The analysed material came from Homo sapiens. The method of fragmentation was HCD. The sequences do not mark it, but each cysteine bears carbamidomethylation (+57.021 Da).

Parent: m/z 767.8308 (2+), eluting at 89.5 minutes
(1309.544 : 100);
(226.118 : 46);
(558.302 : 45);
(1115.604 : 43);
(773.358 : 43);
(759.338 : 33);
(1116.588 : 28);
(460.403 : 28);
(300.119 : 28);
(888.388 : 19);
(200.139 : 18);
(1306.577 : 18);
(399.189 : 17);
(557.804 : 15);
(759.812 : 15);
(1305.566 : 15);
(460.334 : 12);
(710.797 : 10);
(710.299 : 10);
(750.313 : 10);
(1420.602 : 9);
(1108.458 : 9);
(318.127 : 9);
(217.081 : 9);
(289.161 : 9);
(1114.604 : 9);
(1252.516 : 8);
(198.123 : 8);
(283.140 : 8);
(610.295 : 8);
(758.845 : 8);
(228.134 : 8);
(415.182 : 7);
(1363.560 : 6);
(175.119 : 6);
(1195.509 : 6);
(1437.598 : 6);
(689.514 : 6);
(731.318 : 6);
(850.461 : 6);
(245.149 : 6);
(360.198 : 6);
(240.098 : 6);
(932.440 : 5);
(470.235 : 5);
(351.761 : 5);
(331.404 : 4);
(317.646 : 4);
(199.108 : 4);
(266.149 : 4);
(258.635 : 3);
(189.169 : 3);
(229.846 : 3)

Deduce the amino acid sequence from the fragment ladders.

Precursor (2+) at m/z 767.8308: neutral mass 1533.647 Da.

The y series goes from the C-terminus, and its starting value is water plus a proton (19.018):
y1 175.119: +156.101 = R
y(n) 289.161: +114.042 = possibly N, or G + G
y(n) 360.198: +71.037 = A
y(n) 610.295: +250.097 = a gap consistent with S + Y
y(n) 773.358: +163.063 = Y
y(n) 888.388: +115.030 = D
y(n) 1108.458: +220.070 = a gap consistent with G + Y
y(n) 1195.509: +87.051 = S
y(n) 1252.516: +57.007 = G
y(n) 1309.544: +57.028 = G
y(n) 1437.598: +128.054 = Q
Gap from the last y ion to MH+: 97.06 = P

b series read N-terminus first; origin at a proton (1.007):
b2 226.118: +225.111 = a gap consistent with P + Q
b3 283.140: +57.022 = G

Result: PQGGS<220.070>DY<250.097>A<114.042>R, incomplete where a mass is shown.

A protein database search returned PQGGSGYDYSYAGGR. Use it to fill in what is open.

220.070 Da is GY, whose residues add up to 220.085.
250.097 Da is SY, whose residues add up to 250.095.
114.042 Da is GG, whose residues add up to 114.043.
Total: 1533.648 Da calculated, 1533.647 Da from the precursor.

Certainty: almost certain, 99%
Marked peaks: y1+ = 175.119 | a2+ = 198.123 | b2+ = 226.118 | b3+ = 283.140 | y3+ = 289.161 | y4+ = 360.198 | y6+ = 610.295 | y14-H2O++ = 710.299 | y14-NH3++ = 710.797 | y7+ = 773.358 | y8+ = 888.388 | y10+ = 1108.458 | y11+ = 1195.509 | y12+ = 1252.516 | y13+ = 1309.544 | y14+ = 1437.598